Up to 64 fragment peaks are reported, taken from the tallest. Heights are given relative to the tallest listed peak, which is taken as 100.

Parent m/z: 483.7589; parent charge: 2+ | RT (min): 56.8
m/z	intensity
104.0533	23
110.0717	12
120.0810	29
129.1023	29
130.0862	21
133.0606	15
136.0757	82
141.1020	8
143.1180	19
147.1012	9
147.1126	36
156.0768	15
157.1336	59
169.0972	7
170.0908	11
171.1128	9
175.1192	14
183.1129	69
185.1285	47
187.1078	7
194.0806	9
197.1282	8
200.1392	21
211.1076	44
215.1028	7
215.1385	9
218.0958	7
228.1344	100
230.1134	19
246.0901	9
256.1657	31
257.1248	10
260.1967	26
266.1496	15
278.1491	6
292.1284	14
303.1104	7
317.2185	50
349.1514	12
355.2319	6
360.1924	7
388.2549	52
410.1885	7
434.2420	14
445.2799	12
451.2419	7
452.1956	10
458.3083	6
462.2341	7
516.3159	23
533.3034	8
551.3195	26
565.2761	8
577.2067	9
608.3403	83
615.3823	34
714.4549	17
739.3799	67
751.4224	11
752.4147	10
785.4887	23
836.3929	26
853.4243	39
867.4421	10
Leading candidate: LNMGYAGLK
Certainty: confident
Chemical formula: C43H71N11O12S
Monoisotopic mass: 965.5004 Da
Cleavages seen: 8 of 8
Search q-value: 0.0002
Measured neutral mass: 965.503 Da
Order not shown by the fragments: none
Peak identities: 147.11 [y1+ +K]; 260.20 [y2+ +L]; 317.22 [y3+ +G]; 388.25 [y4+ +A]; 551.32 [y5+ +Y]; 608.34 [y6+ +G]; 739.38 [y7+ +M]; 853.42 [y8+ +N]; 228.13 [b2+ +LN]; 129.10 [y1-H2O+]; 130.09 [y1-NH3+]; 836.39 [y8-NH3+]; 211.11 [b2-NH3+]; 200.14 [a2+]; 143.12 [internal GL-CO]; 171.11 [internal GL]; 218.10 [internal NM-CO]; 246.09 [internal NM]; 292.13 [internal GYA]; 303.11 [internal NMG]; 349.15 [internal GYAG]; 104.05 [M immonium]; 136.08 [Y immonium]

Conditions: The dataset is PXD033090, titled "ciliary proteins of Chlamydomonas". Sample: Chlamydomonas reinhardtii. Sample conditions: strain: 21gr (CC-1690, mt+); genotype: wild type; material: cilia. Digested with trypsin. The spectra come from Q Exactive HF, and fragmentation was by HCD.